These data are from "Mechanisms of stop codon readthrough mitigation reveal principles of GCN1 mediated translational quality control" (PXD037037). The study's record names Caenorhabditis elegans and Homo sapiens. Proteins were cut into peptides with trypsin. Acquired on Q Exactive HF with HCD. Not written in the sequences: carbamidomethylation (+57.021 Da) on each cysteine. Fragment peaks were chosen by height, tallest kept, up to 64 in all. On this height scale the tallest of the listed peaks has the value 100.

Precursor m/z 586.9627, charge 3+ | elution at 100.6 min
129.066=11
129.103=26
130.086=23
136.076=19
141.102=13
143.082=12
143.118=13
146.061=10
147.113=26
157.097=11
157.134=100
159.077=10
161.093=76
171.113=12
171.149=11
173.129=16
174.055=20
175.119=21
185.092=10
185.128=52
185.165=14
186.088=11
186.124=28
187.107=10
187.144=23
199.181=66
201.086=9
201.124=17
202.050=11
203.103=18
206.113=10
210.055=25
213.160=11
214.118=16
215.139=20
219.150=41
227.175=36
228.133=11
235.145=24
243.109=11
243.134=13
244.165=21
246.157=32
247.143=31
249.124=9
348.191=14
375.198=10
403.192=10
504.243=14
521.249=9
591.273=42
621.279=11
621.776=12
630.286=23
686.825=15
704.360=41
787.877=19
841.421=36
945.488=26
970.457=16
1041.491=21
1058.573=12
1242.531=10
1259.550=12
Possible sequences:
* ALTTIW(diox)AEHLSEEAR, 90%
Formula: C76H119N21O27; Precursor mass error: +4.5 ppm; Bond coverage: 12 of 14; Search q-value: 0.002; Protein: Large ribosomal subunit protein uL3 (rpl-3, P50880); Protein positions: 101-115; Protein's organism: Caenorhabditis elegans
Assigned peaks: {"a2+": 157.13, "y1+": 175.12, "b2+": 185.13, "y2+": 246.16, "y3+": 375.20, "y4+": 504.24, "y9++": 521.25, "y5+": 591.27, "y10-H2O++": 621.28, "y10-NH3++": 621.78, "y10++": 630.29, "y11++": 686.83, "y6+": 704.36, "y13++": 787.88, "y7+": 841.42, "y8+": 970.46, "y9+": 1041.49, "y10-NH3+": 1242.53, "y10+": 1259.55}